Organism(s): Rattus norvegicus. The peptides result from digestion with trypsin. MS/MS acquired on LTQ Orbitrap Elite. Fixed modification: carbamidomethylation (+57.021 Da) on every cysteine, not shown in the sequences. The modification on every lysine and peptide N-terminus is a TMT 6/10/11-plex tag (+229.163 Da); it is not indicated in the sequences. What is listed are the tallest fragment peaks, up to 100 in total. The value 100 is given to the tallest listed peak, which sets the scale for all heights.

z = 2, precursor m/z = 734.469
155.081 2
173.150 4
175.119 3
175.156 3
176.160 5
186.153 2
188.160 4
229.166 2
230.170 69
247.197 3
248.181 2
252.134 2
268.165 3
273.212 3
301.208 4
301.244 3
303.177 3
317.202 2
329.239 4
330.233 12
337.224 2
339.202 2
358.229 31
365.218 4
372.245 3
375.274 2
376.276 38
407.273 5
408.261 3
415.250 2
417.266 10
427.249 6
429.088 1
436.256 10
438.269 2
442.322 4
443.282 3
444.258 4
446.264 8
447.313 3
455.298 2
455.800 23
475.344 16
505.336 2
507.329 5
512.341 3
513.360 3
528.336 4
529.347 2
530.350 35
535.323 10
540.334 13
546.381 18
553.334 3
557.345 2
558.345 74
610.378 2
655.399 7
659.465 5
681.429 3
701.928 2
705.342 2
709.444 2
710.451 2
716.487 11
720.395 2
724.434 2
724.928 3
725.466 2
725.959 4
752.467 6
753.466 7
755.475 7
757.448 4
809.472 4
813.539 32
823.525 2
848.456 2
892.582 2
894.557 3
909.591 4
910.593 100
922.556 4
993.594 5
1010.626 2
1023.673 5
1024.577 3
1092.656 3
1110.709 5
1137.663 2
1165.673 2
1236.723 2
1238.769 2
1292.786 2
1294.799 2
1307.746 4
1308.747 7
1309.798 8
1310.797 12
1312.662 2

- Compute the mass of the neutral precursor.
  1466.923 Da, which is the difference m/z − 1.00728 multiplied by 2.

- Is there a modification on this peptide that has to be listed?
  No, none to report.

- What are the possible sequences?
  QSLPPGLAVK
How sure: 0.99

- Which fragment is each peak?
  155.081 is internal-PG, 230.170 is cleaved tag, 252.134 is internal-PPG, 268.165 is internal-PGL, 330.233 is a1+, 339.202 is internal-PGLA, 358.229 is b1+, 365.218 is internal-LPPG, 376.276 is y1+, 407.273 is y6++, 417.266 is a2+, 427.249 is b2-H2O+, 436.256 is internal-PPGLA, 438.269 is internal-PGLAV, 455.800 is y7++, 475.344 is y2+, 512.341 is y8++, 530.350 is a3+, 535.323 is internal-PPGLAV, 540.334 is b3-H2O+, 546.381 is y3+, 558.345 is b3+, 655.399 is b4+, 659.465 is y4+, 716.487 is y5+, 725.466 is prec-H2O++, 725.959 is prec-NH3++, 809.472 is b6+, 813.539 is y6+, 894.557 is a7+, 910.593 is y7+, 922.556 is b7+, 993.594 is b8+, 1023.673 is y8+, 1092.656 is b9+, 1110.709 is y9+